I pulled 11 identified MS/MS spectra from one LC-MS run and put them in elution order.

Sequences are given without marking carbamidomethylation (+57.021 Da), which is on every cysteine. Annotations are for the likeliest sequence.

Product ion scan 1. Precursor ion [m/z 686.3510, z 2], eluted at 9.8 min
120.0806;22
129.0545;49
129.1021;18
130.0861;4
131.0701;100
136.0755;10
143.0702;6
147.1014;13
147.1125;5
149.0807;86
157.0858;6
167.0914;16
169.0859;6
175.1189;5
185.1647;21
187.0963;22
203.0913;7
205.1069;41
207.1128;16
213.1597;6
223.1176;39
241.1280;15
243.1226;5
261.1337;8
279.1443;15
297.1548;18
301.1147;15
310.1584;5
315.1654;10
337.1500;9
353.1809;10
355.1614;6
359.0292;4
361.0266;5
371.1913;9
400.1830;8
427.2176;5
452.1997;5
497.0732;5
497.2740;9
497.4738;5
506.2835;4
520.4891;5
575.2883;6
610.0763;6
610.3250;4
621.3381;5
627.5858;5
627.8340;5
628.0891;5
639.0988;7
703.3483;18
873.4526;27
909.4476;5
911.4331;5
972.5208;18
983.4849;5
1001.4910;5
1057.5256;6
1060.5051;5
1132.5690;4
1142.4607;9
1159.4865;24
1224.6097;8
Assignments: 175.1189: y1; 575.2883: y5; 703.3483: y7; 873.4526: y9; 972.5208: y10; 301.1147: b3; 400.1830: b4
Best hit: DGQVVGIGAGQQSR
Assignment confidence: 0.90

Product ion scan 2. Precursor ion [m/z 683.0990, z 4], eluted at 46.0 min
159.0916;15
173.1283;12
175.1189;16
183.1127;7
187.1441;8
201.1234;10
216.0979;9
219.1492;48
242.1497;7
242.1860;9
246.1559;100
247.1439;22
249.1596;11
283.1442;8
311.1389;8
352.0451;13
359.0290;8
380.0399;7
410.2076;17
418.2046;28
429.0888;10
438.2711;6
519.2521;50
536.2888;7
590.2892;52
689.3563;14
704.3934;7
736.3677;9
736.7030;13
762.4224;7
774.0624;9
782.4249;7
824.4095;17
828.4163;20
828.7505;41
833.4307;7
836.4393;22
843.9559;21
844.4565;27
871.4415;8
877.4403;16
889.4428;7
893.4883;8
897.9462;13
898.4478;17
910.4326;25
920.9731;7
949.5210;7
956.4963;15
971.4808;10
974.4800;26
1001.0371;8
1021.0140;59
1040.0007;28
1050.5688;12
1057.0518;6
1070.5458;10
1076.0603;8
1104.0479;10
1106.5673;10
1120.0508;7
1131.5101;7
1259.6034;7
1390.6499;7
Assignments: 175.1189: y1; 246.1559: y2; 418.2046: y4; 519.2521: y5; 590.2892: y6; 689.3563: y7; 889.4428: y9; 824.4095: y14²⁺; 910.4326: y16²⁺; 974.4800: y17²⁺; 1040.0007: y18²⁺; 1104.0479: y19²⁺; 736.3677: y19³⁺; 774.0624: y20³⁺; 828.4163: y21³⁺; 877.4403: y22³⁺; 247.1439: b2; 410.2076: b3; 782.4249: b6; 920.9731: b14²⁺; 956.4963: b15²⁺; 1021.0140: b16²⁺; 1070.5458: b17²⁺; 828.7505: b21³⁺; 893.4883: b7-NH3; 219.1492: a2; 242.1860: int(LK); 283.1442: int(FY-CO); 311.1389: int(FY); 536.2888: int(YLKM); 736.7030: y19³⁺ 13C
Best hit: VFYLKMKGDYYRYLAEVATGDAR
Assignment confidence: 0.99
Taxon: Drosophila melanogaster

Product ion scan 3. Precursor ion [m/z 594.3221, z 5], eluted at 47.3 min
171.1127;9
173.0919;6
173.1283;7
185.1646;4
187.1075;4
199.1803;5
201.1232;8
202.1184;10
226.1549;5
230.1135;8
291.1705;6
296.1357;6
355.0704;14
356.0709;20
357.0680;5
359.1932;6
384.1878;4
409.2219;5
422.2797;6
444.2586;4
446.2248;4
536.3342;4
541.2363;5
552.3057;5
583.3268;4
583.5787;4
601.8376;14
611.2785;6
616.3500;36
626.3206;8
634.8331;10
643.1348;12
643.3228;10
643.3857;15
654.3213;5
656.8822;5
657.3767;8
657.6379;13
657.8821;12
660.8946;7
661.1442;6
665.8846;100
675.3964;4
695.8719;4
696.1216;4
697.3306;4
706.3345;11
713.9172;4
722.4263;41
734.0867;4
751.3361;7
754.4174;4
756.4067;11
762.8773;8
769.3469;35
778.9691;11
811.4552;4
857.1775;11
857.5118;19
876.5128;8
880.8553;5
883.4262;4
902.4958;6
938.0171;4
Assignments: 422.2797: y7²⁺; 536.3342: y9²⁺; 616.3500: y10²⁺; 665.8846: y11²⁺; 444.2586: y11³⁺; 722.4263: y12²⁺; 778.9691: y13²⁺; 938.0171: y16²⁺; 296.1357: b3; 541.2363: b6; 654.3213: b7; 769.3469: b8; 626.3206: b13²⁺; 706.3345: b14²⁺; 762.8773: b15²⁺; 656.8822: y11-H2O²⁺; 657.3767: y11-NH3²⁺; 713.9172: y12-NH3²⁺; 751.3361: b8-H2O; 697.3306: b14-H2O²⁺; 173.0919: int(AT); 173.1283: int(VT-CO); 201.1232: int(VT); 226.1549: int(PK); 359.1932: int(SGTL); 643.3228: int(PKVTGC); 657.8821: y11-NH3²⁺ 13C
Best hit: TGHSGTLDPKVTGCLIVCIDRATRLVK
Assignment confidence: 0.90

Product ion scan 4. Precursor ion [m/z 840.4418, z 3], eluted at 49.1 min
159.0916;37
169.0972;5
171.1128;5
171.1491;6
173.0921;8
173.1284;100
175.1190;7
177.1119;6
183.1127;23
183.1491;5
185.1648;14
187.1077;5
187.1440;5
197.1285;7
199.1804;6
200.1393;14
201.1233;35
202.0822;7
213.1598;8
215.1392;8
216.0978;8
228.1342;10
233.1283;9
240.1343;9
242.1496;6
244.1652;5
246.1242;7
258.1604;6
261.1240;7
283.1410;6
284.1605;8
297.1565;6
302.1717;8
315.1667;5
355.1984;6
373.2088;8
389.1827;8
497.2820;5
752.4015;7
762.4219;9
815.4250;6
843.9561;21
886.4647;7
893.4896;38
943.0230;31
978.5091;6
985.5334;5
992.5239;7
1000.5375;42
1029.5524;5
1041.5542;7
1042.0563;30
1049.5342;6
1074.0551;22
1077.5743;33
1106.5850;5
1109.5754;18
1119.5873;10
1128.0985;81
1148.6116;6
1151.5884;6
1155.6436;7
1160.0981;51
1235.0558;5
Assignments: 762.4219: y14²⁺; 843.9561: y15²⁺; 893.4896: y16²⁺; 943.0230: y17²⁺; 1000.5375: y18²⁺; 1074.0551: y19²⁺; 1109.5754: y20²⁺; 1160.0981: y21²⁺; 201.1233: b2; 302.1717: b3; 373.2088: b4; 1042.0563: y19-CH4SO²⁺; 1077.5743: y20-CH4SO²⁺; 1128.0985: y21-CH4SO²⁺; 1151.5884: y21-NH3²⁺; 183.1127: b2-H2O; 284.1605: b3-H2O; 355.1984: b4-H2O; 173.1284: a2; 173.0921: int(TA); 187.1440: int(TL-CO); 197.1285: int(TL-H2O); 215.1392: int(TL)
Best hit: TVTAM[Oxidation]DVVYALKRQGRTLYGFGG
Assignment confidence: 0.90
Taxon: Drosophila melanogaster

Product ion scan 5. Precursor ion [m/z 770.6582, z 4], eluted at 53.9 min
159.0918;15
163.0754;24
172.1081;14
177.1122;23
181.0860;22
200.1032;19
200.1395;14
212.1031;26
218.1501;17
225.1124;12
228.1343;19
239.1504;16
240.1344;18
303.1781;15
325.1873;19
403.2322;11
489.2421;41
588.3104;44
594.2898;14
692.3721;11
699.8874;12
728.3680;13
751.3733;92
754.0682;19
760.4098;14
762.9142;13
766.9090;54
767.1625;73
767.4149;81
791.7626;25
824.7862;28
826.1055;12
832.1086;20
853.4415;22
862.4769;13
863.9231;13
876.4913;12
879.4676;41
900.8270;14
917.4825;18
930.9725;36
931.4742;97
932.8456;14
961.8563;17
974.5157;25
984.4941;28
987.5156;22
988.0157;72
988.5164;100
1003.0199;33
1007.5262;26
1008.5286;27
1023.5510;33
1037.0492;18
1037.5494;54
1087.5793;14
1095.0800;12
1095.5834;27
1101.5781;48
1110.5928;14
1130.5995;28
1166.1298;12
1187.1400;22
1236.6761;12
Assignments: 303.1781: y3; 489.2421: y5; 588.3104: y6; 751.3733: y7; 879.4676: y8; 1007.5262: y9; 728.3680: b7; 930.9725: b17²⁺; 987.5156: b18²⁺; 1037.0492: b19²⁺; 1008.5286: y9 13C
Best hit: AVANRTDACFIRVIGSELVQKYVGEGAR
Assignment confidence: 0.90
Taxon: Drosophila melanogaster

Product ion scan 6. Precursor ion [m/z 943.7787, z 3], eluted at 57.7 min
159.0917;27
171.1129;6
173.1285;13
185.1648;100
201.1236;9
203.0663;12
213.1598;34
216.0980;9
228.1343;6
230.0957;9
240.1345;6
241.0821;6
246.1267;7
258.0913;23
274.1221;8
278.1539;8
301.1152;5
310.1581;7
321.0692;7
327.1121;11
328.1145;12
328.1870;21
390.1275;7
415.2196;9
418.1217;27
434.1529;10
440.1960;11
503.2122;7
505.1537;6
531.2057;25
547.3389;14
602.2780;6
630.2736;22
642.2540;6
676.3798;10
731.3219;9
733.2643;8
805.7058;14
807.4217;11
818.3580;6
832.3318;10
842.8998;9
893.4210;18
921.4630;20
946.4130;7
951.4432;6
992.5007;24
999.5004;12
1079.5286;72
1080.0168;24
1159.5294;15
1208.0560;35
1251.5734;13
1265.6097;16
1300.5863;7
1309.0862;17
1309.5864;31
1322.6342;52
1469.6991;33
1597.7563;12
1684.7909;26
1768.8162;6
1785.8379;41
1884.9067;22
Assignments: 278.1539: y2; 547.3389: y4; 676.3798: y5; 807.4217: y6; 921.4630: y7; 992.5007: y8; 1079.5286: y9; 1265.6097: y10; 1322.6342: y11; 1469.6991: y12; 1597.7563: y13; 1684.7909: y14; 842.8998: y14²⁺; 1785.8379: y15; 893.4210: y15²⁺; 1884.9067: y16; 999.5004: y17²⁺; 1159.5294: y19²⁺; 1208.0560: y20²⁺; 1251.5734: y21²⁺; 1309.0862: y22²⁺; 213.1598: b2; 328.1870: b3; 415.2196: b4; 832.3318: b7; 1768.8162: y15-NH3; 185.1648: a2; 173.1285: int(VT-CO); 201.1236: int(VT); 203.0663: int(DS); 216.0980: int(SQ); 230.0957: int(PC-CO); 246.1267: int(CI-CO); 258.0913: int(PC); 274.1221: int(CI); 321.0692: int(CC); 418.1217: int(PCC); 434.1529: int(CCI); 505.1537: int(SPCC); 531.2057: int(PCCI); 630.2736: int(PCCIV); 731.3219: int(PCCIVT); 159.0917: Imm-W; 1309.5864: y22²⁺ 13C
Best hit: LVDSPCCIVTSQFGWSANMERIMK
Assignment confidence: 0.99
Taxon: Drosophila melanogaster

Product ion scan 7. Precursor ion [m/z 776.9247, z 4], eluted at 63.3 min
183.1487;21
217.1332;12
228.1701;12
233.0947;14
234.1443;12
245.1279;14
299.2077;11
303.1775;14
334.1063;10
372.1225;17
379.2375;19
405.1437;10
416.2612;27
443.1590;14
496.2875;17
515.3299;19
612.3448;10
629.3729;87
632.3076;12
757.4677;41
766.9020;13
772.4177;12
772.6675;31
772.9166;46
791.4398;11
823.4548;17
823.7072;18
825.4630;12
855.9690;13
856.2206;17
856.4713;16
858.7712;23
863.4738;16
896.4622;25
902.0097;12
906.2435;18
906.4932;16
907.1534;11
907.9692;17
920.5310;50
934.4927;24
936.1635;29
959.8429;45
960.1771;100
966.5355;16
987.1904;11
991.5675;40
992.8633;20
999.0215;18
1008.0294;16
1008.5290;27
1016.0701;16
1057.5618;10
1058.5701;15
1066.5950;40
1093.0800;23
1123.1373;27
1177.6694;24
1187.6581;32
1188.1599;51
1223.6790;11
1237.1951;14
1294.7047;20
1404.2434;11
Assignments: 303.1775: y3; 416.2612: y4; 515.3299: y5; 629.3729: y6; 757.4677: y7; 379.2375: y7²⁺; 920.5310: y8; 991.5675: y9; 496.2875: y9²⁺; 1177.6694: y11; 902.0097: y16²⁺; 966.5355: y17²⁺; 1016.0701: y18²⁺; 1066.5950: y19²⁺; 1123.1373: y20²⁺; 1187.6581: y21²⁺; 1237.1951: y22²⁺; 1294.7047: y23²⁺; 863.4738: y23³⁺; 907.1534: y24³⁺; 936.1635: y25³⁺; 959.8429: y26³⁺; 992.8633: y27³⁺; 228.1701: b2; 299.2077: b3; 632.3076: b6; 907.9692: b16²⁺; 1008.0294: b18²⁺; 1057.5618: b19²⁺; 1093.0800: b20²⁺; 612.3448: y6-NH3; 999.0215: b18-H2O²⁺; 772.4177: precursor-H2O⁴⁺; 772.6675: precursor-NH3⁴⁺; 334.1063: int(SMD); 405.1437: int(ASMD); 772.9166: precursor-NH3⁴⁺ 13C; 960.1771: y26³⁺ 13C; 1008.5290: b18²⁺ 13C; 1188.1599: y21²⁺ 13C
Best hit: KVASMDVELTVEERNLLSVAYKNVIGAR
Assignment confidence: 0.99

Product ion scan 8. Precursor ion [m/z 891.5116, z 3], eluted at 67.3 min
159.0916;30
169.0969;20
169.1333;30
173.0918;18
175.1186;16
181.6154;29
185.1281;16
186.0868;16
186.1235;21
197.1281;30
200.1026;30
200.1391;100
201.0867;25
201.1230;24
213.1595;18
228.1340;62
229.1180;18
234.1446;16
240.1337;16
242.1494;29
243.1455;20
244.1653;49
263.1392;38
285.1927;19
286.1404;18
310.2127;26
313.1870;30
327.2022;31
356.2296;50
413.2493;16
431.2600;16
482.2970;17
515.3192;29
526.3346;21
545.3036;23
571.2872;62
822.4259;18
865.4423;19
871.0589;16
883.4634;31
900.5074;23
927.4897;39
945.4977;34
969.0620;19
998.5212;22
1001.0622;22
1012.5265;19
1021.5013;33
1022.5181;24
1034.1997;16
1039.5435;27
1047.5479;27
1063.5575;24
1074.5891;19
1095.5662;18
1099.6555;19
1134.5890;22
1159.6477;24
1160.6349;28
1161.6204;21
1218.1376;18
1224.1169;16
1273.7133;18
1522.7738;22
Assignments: 431.2600: y4; 545.3036: y5; 900.5074: y8; 1047.5479: y9; 1160.6349: y10; 1273.7133: y11; 243.1455: b3; 356.2296: b4; 413.2493: b5; 526.3346: b6; 200.1391: y2-H2O; 201.1230: y2-NH3
Best hit: GGKIGLFGGAGVGKTVLIM[Oxidation]ELINNVAK
Assignment confidence: 0.90

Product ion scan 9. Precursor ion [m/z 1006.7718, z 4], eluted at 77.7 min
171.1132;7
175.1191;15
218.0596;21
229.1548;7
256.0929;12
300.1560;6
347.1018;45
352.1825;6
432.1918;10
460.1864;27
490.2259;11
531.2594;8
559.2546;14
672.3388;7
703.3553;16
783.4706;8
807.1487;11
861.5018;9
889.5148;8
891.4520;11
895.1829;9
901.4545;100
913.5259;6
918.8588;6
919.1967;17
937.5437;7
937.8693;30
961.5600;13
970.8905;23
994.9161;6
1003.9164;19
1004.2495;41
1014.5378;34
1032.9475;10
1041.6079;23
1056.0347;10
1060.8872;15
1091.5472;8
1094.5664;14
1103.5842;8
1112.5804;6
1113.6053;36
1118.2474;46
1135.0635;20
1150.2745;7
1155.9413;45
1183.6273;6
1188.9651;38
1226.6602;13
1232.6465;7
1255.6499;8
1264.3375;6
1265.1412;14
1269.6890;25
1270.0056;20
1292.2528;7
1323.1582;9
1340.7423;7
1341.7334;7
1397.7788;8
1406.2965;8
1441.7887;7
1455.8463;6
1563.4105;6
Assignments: 175.1191: y1; 490.2259: y4; 1056.0347: y18²⁺; 1091.5472: y19²⁺; 1135.0635: y20²⁺; 1265.1412: y22²⁺; 1060.8872: y28³⁺; 1094.5664: y29³⁺; 1118.2474: y30³⁺; 1155.9413: y31³⁺; 1188.9651: y32³⁺; 1226.6602: y33³⁺; 218.0596: b2; 347.1018: b3; 460.1864: b4; 559.2546: b5; 672.3388: b6; 432.1918: a4; 531.2594: a5
Best hit: GCEIVIATPGRLIDFLSAGSTNLKRCTYLVLDEADR
Assignment confidence: 0.90

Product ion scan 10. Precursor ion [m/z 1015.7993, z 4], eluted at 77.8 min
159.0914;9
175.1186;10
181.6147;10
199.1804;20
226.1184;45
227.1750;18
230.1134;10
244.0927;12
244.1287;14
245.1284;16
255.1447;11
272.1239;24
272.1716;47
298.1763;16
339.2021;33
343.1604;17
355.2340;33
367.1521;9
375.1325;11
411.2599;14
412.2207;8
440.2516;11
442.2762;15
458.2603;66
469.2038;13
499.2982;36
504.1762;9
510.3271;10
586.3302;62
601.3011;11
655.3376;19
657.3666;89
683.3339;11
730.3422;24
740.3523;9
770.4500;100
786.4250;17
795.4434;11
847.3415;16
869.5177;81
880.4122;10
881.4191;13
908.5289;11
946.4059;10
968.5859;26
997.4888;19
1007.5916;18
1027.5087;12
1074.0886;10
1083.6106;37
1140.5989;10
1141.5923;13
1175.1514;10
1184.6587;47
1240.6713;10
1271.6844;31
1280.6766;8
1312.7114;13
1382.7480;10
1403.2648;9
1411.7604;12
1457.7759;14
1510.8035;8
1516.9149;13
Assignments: 175.1186: y1; 272.1716: y2; 442.2762: y4; 499.2982: y5; 586.3302: y6; 657.3666: y7; 770.4500: y8; 869.5177: y9; 968.5859: y10; 1083.6106: y11; 1184.6587: y12; 1312.7114: y13; 227.1750: b2; 355.2340: b3; 601.3011: b5; 730.3422: b6; 1027.5087: b9; 1140.5989: b10; 1074.0886: b20²⁺; 255.1447: y2-NH3; 199.1804: a2; 226.1184: int(SVG-H2O); 230.1134: int(QT); 244.0927: int(DQ); 244.1287: int(SVG); 298.1763: int(PSI); 375.1325: int(QMD); 411.2599: int(PSII); 504.1762: int(QMDE); 510.3271: int(PSIIV); 1141.5923: b10 13C
Best hit: LLQMDEPSIIVPALRSVGNIVTGTDQQTDVVIASGGLPR
Assignment confidence: 0.99
Taxon: Drosophila melanogaster

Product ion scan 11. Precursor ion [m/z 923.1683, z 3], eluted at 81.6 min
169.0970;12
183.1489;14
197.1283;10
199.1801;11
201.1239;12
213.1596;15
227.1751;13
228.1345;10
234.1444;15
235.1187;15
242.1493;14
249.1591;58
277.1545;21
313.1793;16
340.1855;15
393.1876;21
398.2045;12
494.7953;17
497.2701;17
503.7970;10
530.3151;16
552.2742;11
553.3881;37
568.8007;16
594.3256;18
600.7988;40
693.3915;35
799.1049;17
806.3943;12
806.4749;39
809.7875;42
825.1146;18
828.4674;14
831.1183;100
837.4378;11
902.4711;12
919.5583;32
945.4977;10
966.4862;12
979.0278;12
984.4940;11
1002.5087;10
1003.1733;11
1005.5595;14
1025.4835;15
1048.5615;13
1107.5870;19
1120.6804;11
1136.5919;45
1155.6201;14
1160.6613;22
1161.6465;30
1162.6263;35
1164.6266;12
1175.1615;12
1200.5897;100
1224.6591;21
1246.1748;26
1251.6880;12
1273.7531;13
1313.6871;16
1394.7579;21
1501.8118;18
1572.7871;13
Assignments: 234.1444: y2; 837.4378: y7; 966.4862: y8; 552.2742: y9²⁺; 1200.5897: y10; 600.7988: y10²⁺; 1313.6871: y11; 1572.7871: y14; 1246.1748: y23²⁺; 831.1183: y23³⁺; 277.1545: b2; 1136.5919: y10-CH4SO; 568.8007: y10-CH4SO²⁺; 249.1591: a2; 398.2045: int(PATQ); 497.2701: int(PATQV); 594.3256: int(PPATQV)
Best hit: YLPPATQVVLISATLPHEILEM[Oxidation]TSK
Assignment confidence: 0.90
Taxon: Drosophila melanogaster

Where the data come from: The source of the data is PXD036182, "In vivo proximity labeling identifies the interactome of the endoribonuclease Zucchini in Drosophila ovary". Sample species: Drosophila melanogaster. Sample conditions: material: ovary; genotype: transgenic Zucchini-TurboID; treatment: bait: Zucchini-TurboID; extract: streptavidin-enriched biotinylated peptides. Proteolysis was carried out with trypsin. Note that the data were acquired on Orbitrap Eclipse with HCD fragmentation.